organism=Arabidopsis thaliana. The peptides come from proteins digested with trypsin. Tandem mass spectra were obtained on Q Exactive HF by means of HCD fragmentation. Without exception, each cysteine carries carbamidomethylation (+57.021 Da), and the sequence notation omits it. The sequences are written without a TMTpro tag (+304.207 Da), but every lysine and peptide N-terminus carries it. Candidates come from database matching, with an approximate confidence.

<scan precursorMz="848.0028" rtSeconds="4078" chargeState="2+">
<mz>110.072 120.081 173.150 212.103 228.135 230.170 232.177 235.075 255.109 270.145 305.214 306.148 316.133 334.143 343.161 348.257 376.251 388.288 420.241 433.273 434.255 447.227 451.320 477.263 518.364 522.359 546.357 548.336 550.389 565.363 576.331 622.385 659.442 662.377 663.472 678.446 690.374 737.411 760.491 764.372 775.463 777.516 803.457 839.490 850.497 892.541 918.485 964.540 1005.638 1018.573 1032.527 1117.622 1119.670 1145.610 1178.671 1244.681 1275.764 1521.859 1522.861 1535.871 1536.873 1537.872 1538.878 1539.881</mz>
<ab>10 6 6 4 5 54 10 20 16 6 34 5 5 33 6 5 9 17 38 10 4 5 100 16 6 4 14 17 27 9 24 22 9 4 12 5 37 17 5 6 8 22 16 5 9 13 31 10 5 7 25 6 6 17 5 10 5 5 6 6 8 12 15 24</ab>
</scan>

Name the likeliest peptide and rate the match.
1. DGVNIDNLVK (0.99)

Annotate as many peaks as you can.
228.135 is internal-NI, 305.214 is intact tag, 343.161 is internal-NID, 420.241 is b1, 451.320 is y1, 477.263 is b2, 548.336 is a3, 550.389 is y2, 576.331 is b3, 662.377 is a4, 663.472 is y3, 690.374 is b4, 760.491 is y4-NH3, 775.463 is a5, 777.516 is y4, 803.457 is b5, 839.490 is parent-NH3(2+), 892.541 is y5, 918.485 is b6, 1032.527 is b7, 1117.622 is a8, 1119.670 is y7, 1145.610 is b8, 1244.681 is b9, 1275.764 is y9

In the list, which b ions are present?
b1, b2, b3, b4, b5, b6, b7, b8 and b9.

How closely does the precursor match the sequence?
Taking 848.0003 as the calculated m/z, the error equals +3.0 ppm.

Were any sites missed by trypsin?
None.